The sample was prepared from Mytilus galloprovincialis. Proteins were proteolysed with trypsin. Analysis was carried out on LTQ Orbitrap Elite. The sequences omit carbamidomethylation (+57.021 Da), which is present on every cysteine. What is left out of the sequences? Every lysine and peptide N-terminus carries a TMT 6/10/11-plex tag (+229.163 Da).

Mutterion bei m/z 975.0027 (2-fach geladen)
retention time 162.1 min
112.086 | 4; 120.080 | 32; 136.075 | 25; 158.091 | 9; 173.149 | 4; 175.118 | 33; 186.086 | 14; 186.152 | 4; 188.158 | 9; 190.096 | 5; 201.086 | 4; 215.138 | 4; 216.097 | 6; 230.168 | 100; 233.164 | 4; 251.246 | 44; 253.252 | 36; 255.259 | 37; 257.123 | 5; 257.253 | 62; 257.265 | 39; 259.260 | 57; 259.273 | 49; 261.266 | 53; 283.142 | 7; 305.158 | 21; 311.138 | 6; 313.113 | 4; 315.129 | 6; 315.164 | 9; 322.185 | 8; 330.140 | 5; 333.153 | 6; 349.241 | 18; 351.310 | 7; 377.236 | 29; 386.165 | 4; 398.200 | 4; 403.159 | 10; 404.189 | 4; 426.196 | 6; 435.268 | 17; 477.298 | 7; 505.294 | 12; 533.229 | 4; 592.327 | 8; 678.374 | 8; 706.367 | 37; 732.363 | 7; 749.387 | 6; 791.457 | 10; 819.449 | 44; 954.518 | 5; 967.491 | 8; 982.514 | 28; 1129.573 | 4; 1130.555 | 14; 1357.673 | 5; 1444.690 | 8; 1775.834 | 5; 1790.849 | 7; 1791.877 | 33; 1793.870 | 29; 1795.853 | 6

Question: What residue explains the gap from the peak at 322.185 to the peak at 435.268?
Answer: The step is 113.083; leucine or isoleucine (L/I) has residue mass 113.084 and matches it.

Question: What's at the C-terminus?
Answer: Residue: arginine (R).

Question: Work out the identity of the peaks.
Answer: intact tag = 230.168, b5 = 819.449, b4 = 706.367, y1 = 175.118, F immonium = 120.080, b1 = 377.236, b6 = 982.514, Y immonium = 136.075, y2-NH3 = 305.158, a1 = 349.241, y3 = 435.268, y9 = 1130.555, b2 = 505.294, a5 = 791.457, int SNL = 315.164, y1-NH3 = 158.091, y8 = 967.491, y2 = 322.185, a4 = 678.374, b3 = 592.327, a2 = 477.298, y6-NH3 = 732.363, int NAE = 315.129, int FAN = 333.153, y6 = 749.387, y11 = 1357.673, int QSN = 330.140, int ANA = 257.123, a6 = 954.518, int ANAE = 386.165, b7 = 1129.573, R-NH3 immonium = 112.086, int FANA = 404.189

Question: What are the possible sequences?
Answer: FQSNLYFANAEIFR
Confidence: very strong

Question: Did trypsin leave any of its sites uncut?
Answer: Missed cleavages: none.

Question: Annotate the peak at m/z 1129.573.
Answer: The identity of the m/z 1129.573 peak is b7: the first 7 residues (FQSNLYF), charge 1+.